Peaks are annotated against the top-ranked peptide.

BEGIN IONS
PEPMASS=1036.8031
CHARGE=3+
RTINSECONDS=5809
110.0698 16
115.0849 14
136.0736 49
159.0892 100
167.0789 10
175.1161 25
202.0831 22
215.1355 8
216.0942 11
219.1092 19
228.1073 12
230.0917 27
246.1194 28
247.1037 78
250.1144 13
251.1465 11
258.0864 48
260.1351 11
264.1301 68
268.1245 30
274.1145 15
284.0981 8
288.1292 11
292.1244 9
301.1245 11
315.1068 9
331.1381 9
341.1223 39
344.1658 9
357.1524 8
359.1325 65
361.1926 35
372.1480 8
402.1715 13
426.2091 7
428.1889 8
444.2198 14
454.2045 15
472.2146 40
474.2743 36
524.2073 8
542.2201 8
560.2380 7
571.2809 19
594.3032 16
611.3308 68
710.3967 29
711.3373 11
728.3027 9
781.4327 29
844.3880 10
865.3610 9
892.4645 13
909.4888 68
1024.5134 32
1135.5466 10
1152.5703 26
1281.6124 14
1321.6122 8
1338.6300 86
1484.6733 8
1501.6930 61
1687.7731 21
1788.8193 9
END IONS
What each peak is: 175.1161 (y(1)+ +R), 361.1926 (y(2)+ +W), 474.2743 (y(3)+ +L), 611.3308 (y(4)+ +H), 710.3967 (y(5)+ +V), 781.4327 (y(6)+ +A), 909.4888 (y(7)+ +Q), 1024.5134 (y(8)+ +D), 1152.5703 (y(9)+ +Q), 1281.6124 (y(10)+ +E), 1338.6300 (y(11)+ +G), 1501.6930 (y(12)+ +Y), 1687.7731 (y(13)+ +W), 844.3880 (y(13)++), 1788.8193 (y(14)+ +T), 292.1244 (b(2)+ +QY), 344.1658 (y(2)-NH3+), 594.3032 (y(4)-NH3+), 892.4645 (y(7)-NH3+), 1135.5466 (y(9)-NH3+), 1321.6122 (y(11)-NH3+), 1484.6733 (y(12)-NH3+), 274.1145 (b(2)-H2O+), 372.1480 (b(3)-NH3+), 264.1301 (a(2)+), 215.1355 (int. TL), 216.0942 (int. NT), 230.0917 (int. PC[Carbamidomethyl]-CO), 251.1465 (int. HL), 258.0864 (int. PC[Carbamidomethyl]), 260.1351 (int. TW-CO), 288.1292 (int. TW), 301.1245 (int. WN), 341.1223 (int. PC[Carbamidomethyl]T-H2O), 359.1325 (int. PC[Carbamidomethyl]T), 402.1715 (int. TWN), 444.2198 (int. VGTW), 472.2146 (int. PC[Carbamidomethyl]TL), 571.2809 (int. PC[Carbamidomethyl]TLV), 110.0698 (imm(H)), 136.0736 (imm(Y)), 159.0892 (imm(W))
Candidates:
1) QYPC[Carbamidomethyl]TLVGTWNTWYGEQDQAVHLWR (99%)
Elemental formula: C142H198N38O40S; Calculated monoisotopic mass: 3107.4348 Da; Explained intensity: 78%; Cleavages seen: 15 of 24; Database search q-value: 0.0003; Species: Mus musculus; Precursor neutral mass: 3107.387 Da

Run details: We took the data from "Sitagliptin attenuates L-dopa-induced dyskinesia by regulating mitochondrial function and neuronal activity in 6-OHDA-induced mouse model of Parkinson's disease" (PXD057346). This sample is of Mus musculus origin. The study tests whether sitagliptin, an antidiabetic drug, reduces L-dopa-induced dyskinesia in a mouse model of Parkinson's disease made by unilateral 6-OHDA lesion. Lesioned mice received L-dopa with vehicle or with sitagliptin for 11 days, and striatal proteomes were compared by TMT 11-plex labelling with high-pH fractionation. Conditions of this sample: run type: fraction series; material: striatum; mixed conditions: vehicle + L-dopa and sitagliptin + L-dopa; fraction: fraction 03. Digestion was done with trypsin. Fragmentation was carried out by HCD, with Orbitrap Exploris 240 as the instrument.